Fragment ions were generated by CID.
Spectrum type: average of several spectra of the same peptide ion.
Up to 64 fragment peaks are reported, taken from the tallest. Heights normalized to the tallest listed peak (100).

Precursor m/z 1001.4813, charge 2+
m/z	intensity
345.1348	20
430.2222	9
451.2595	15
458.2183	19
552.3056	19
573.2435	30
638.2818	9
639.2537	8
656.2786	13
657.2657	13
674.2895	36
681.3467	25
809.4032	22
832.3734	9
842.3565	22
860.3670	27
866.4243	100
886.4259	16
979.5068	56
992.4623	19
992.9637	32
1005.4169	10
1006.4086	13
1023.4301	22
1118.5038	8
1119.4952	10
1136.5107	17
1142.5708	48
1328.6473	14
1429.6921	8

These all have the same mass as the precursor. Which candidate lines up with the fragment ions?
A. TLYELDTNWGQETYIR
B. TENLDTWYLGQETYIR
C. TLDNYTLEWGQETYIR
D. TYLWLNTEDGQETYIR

Choose B, TENLDTWYLGQETYIR. b and y ions matched: 6 for A, 17 for B, 6 for C and 6 for D.

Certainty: 99%
Fragment ions: 345.1348 -> b3 | 430.2222 -> a4 | 451.2595 -> y3 | 458.2183 -> b4 | 552.3056 -> y4 | 573.2435 -> b5 | 656.2786 -> b6-18 | 657.2657 -> b6-17 | 674.2895 -> b6 | 681.3467 -> y5 | 809.4032 -> y6 | 832.3734 -> a7 | 842.3565 -> b7-18 | 860.3670 -> b7 | 866.4243 -> y7 | 886.4259 -> y14^2+ | 979.5068 -> y8 | 992.4623 -> precursor-18^2+ | 992.9637 -> precursor-18^2+ 13C | 1005.4169 -> b8-18 | 1006.4086 -> b8-17 | 1023.4301 -> b8 | 1118.5038 -> b9-18 | 1119.4952 -> b9-18 13C | 1136.5107 -> b9 | 1142.5708 -> y9 | 1328.6473 -> y10 | 1429.6921 -> y11